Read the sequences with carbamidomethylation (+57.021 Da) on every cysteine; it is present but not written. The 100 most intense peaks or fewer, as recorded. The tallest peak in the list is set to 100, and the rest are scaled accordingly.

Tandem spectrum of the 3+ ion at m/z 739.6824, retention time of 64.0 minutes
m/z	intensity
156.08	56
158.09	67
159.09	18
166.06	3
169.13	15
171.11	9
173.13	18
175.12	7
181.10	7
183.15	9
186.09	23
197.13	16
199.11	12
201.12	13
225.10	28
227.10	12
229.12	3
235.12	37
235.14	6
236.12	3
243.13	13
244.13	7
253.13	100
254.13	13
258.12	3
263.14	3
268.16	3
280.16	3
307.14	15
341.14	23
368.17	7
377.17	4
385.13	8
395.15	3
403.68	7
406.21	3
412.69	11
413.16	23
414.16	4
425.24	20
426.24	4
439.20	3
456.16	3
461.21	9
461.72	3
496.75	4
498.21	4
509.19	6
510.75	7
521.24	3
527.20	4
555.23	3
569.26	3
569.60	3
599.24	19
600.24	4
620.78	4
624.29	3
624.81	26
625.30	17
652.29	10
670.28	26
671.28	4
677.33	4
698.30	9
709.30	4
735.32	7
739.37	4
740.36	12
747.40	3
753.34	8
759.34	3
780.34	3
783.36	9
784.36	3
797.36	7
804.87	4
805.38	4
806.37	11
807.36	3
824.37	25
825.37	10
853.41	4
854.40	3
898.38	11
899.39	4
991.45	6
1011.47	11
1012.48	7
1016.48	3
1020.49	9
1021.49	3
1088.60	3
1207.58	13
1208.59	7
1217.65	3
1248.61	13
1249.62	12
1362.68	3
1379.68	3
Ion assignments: y1 +H at 156.08 | y2 +P at 253.13 | y3 +C at 413.16 | y4 +W at 599.24 | y5 +A at 670.28 | y6 +I at 783.36 | y7 +D at 898.38 | y8 +L at 1011.47 | y10 +PV at 1207.58 | y12 +TA at 1379.68 | b2 +NA at 186.09 | y2-H2O at 235.12 | y3-H2O at 395.15 | b10-H2O at 991.45 | a2 at 158.09 | int. PV-CO at 169.13 | int. PT-CO at 171.11 | int. TV-CO at 173.13 | int. PT-H2O at 181.10 | int. PV at 197.13 | int. PT at 199.11 | int. TV at 201.12 | int. LD at 229.12 | int. AW at 258.12 | int. APV at 268.16 | int. PVLD at 425.24 | int. CGHT at 456.16 | int. PTVCGH at 652.29 | immonium W at 159.09 | y2-H2O+i at 236.12 | y2+i at 254.13 | y3+i at 414.16 | int. PVLD+i at 426.24 | y4+i at 600.24 | y5+i at 671.28 | y6+i at 784.36 | y8+i at 1012.48
Peptide: NAPTVCGHTAPVLDIAWCPH selected as M+1 (confidence 0.90)
Mods: only the fixed ones | Calculated monoisotopic mass: 2215.0303 Da | Cleavages seen: 11 of 19 | Protein: Coronin-1A (CORO1A, P31146) | Location: 73-92 | Protein's organism: Homo sapiens

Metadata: The sample is from Homo sapiens. Conditions of this sample: clinical group: rheumatoid arthritis; material: CD19+ B cells; treatment: tocilizumab; time: 4 months; method: LC-MS/MS Q Exactive. Fragment ions were generated by HCD.